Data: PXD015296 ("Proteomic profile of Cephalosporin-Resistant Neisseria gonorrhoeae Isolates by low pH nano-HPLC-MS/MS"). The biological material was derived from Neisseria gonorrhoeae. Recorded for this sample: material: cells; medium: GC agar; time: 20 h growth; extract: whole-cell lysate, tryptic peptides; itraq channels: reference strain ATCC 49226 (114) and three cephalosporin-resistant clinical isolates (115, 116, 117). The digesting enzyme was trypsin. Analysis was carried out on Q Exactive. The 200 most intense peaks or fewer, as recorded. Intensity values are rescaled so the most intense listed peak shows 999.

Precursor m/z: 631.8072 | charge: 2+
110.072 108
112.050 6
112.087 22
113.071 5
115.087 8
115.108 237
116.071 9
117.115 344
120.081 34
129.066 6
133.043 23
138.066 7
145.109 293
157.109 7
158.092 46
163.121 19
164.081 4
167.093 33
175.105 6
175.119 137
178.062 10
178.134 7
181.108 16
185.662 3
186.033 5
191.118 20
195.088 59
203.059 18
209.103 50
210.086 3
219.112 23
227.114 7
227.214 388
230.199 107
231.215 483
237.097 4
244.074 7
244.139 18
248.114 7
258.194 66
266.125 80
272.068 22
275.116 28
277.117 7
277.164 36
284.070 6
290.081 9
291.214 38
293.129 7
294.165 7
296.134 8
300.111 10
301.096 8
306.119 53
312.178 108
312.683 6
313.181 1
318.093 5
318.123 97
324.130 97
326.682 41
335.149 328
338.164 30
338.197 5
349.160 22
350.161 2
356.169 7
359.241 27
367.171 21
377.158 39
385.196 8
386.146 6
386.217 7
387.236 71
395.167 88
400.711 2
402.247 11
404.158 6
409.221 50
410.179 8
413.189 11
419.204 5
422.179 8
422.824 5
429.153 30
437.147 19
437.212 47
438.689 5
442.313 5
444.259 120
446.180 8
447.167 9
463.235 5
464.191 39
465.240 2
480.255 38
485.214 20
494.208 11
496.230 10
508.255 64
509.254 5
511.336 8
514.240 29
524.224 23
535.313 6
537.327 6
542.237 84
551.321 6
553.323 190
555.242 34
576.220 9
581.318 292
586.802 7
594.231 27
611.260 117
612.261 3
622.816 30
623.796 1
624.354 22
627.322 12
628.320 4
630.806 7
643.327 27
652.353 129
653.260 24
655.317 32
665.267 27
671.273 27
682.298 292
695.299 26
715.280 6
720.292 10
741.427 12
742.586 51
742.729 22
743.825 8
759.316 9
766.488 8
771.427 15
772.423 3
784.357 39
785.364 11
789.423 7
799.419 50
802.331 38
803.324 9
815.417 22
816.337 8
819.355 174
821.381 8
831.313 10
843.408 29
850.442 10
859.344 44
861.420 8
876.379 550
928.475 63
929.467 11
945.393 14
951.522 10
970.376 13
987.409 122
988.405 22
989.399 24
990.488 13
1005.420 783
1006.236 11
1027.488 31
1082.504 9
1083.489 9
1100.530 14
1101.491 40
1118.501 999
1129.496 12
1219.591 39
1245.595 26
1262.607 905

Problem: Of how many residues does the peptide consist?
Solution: A total of 9 residues.

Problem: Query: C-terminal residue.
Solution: R, arginine.

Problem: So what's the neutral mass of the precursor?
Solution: 1261.600 Da, where the mass equals 2 times (m/z − 1.00728).

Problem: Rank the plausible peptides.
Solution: [+144.1021]-IEGHAFEC[+57.0215]R
Match probability: 0.99

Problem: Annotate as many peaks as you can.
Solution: 110.07 -> H immonium | 112.09 -> R-NH3 immonium | 115.11 -> tag reporter | 117.12 -> tag reporter | 120.08 -> F immonium | 133.04 -> C(cam) immonium | 145.11 -> whole tag | 157.11 -> y1-H2O | 158.09 -> y1-NH3 | 167.09 -> internal-GH-CO | 175.12 -> y1 | 181.11 -> internal-HA-CO | 191.12 -> internal-AF-CO | 195.09 -> internal-GH | 209.10 -> internal-HA | 219.11 -> internal-AF | 230.20 -> a1 | 258.19 -> b1 | 266.13 -> internal-GHA | 272.07 -> internal-EC[+57.0215]-H2O | 277.12 -> internal-FE | 290.08 -> internal-EC[+57.0215] | 306.12 -> internal-EGH-H2O | 318.12 -> y2-NH3 | 324.13 -> internal-EGH | 326.68 -> b5(2+) | 335.15 -> y2 | 359.24 -> a2 | 387.24 -> b2 | 395.17 -> internal-EGHA | 410.18 -> y6(2+) | 437.15 -> internal-FEC[+57.0215] | 438.69 -> y7(2+) | 444.26 -> b3 | 446.18 -> y3-H2O | 447.17 -> y3-NH3 | 464.19 -> y3 | 485.21 -> internal-HAFE | 494.21 -> y8-H2O(2+) | 553.32 -> a4 | 581.32 -> b4 | 594.23 -> y4-NH3 | 611.26 -> y4 | 612.26 -> y4 M+1 | 652.35 -> b5 | 665.27 -> y5-NH3 | 682.30 -> y5 | 771.43 -> a6 | 799.42 -> b6 | 802.33 -> y6-NH3 | 819.36 -> y6 | 859.34 -> y7-NH3 | 876.38 -> y7 | 928.48 -> b7 | 987.41 -> y8-H2O | 988.41 -> y8-H2O M+1 | 1005.42 -> y8 | 1262.61 -> prec

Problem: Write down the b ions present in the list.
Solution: b1, b2, b3, b4, b5, b6 and b7.

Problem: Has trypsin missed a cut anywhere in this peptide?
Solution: Count: 0.

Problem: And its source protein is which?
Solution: Biotin carboxylase (accC, A0AAX2TQ28), residues 330 to 338; it is shared, with other genes numbering 1.